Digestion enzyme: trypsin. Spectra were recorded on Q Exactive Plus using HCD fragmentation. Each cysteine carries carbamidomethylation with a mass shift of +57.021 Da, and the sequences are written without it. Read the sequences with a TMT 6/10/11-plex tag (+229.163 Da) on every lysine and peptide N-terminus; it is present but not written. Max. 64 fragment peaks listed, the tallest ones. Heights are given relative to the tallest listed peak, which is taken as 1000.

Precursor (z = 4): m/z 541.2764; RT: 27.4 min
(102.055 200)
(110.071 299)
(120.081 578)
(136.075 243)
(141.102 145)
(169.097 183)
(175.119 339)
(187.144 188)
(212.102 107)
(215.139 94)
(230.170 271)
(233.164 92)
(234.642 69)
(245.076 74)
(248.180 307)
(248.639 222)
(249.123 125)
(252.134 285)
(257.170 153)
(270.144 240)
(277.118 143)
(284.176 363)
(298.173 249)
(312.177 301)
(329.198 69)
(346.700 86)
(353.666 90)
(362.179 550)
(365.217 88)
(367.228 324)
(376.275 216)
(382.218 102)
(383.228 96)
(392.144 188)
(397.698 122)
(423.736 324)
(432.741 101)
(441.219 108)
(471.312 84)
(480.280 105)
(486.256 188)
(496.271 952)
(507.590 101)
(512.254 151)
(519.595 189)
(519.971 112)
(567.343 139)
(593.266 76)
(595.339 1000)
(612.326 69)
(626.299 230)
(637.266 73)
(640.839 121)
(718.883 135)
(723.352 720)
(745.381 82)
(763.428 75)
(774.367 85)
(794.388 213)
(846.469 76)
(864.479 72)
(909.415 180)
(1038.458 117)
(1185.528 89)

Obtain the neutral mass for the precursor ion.
Take the m/z, subtract 1.00728, multiply what remains by 4, and you get 2161.076 Da.

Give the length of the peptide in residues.
It contains 17 residues.

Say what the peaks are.
m/z 175.12: y1
m/z 312.18: y2
m/z 441.22: y3
m/z 512.25: y4
m/z 626.30: y5
m/z 723.35: y6
m/z 362.18: y6++
m/z 794.39: y7
m/z 397.70: y7++
m/z 909.42: y8
m/z 1038.46: y9
m/z 1185.53: y10
m/z 593.27: y10++
m/z 367.23: b1
m/z 496.27: b2
m/z 248.64: b2++
m/z 595.34: b3
m/z 298.17: b3++
m/z 346.70: b4++
m/z 763.43: b5
m/z 382.22: b5++
m/z 864.48: b6
m/z 432.74: b6++
m/z 353.67: y6-NH3++
m/z 846.47: b6-H2O
m/z 423.74: b6-H2O++
m/z 480.28: b7-H2O++
m/z 567.34: a3
m/z 141.10: internal-PA-CO
m/z 169.10: internal-PA
m/z 187.14: internal-TL-CO
m/z 212.10: internal-PN
m/z 215.14: internal-TL
m/z 245.08: internal-ED
m/z 249.12: internal-FE-CO
m/z 252.13: internal-PAT-H2O
m/z 270.14: internal-PAT
m/z 277.12: internal-FE
m/z 383.23: internal-PATL
m/z 392.14: internal-FED
m/z 102.06: E immonium
m/z 110.07: H immonium
m/z 120.08: F immonium
m/z 230.17: whole tag

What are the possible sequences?
HEVPATLFEDAPNAEHR
P(correct): 99%

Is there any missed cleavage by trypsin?
There are none.